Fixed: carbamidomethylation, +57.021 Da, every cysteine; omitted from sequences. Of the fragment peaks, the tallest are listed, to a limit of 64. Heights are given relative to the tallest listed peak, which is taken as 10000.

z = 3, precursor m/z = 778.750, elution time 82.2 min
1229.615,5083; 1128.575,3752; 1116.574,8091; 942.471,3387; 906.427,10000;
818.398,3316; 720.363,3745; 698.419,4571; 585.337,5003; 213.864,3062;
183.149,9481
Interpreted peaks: 720.363 = y7, 906.427 = y8, 1116.574 = y10
Top hit: EKDGVKLSVVYPIWADSATQK - about even
Precursor neutral mass: 2333.228 Da

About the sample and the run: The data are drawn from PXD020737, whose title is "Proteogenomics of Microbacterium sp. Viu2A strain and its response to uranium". The sample was obtained from Microbacterium sp. Sample details: strain: Viu2A. The proteins underwent trypsin digestion. Spectra from Q Exactive HF.